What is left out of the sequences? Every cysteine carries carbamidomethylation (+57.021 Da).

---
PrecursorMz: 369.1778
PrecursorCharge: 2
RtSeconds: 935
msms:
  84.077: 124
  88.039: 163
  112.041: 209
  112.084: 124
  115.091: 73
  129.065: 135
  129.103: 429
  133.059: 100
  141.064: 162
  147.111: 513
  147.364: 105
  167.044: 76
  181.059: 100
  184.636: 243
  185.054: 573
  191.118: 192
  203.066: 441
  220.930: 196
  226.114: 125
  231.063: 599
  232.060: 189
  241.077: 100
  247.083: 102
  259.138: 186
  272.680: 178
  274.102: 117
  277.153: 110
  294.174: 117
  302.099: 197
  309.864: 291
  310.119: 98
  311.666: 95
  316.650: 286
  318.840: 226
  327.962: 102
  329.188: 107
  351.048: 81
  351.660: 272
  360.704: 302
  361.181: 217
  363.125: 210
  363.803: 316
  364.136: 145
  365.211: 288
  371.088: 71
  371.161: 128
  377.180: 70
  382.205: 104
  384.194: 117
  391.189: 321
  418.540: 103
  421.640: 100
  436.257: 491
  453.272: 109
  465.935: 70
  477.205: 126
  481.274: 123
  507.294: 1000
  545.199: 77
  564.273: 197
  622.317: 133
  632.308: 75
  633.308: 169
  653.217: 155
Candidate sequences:
1. DDAAAFK (0.85)
Share of listed intensity explained: 34%
Bond coverage: 4 of 6
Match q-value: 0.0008
From protein: Photosynthetic protein synthase I (HFX_1248, I3R401)
Protein positions: 127-133
Taxon: Haloferax mediterranei
Measured neutral mass: 736.341 Da
Order not shown by the fragments: A4-F6
Ions assigned: 88.039 = a(1), 129.103 = y(1)-H2O, 147.111 = y(1), 203.066 = a(2), 231.063 = b(2), 274.102 = a(3), 277.153 = y(2)-NH3, 302.099 = b(3), 311.666 = y(6)++, 436.257 = y(4), 507.294 = y(5), 622.317 = y(6)

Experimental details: The sample originates from Haloferax mediterranei ATCC 33500. Recorded for this sample: strain: R-4 (ATCC 33500); material: membrane fraction (detergent micelles); genotype: wild type; treatment: anaerobic with 50 mM nitrate (denitrifying); time: 6 days anaerobic incubation; medium: 20% salt water with 0.5% yeast extract; extract: Triton X-100 solubilised membrane proteins; method: reversed-phase peptide LC, positive ESI QTOF, Auto MS/MS. Digested with trypsin. Acquired with CID fragmentation.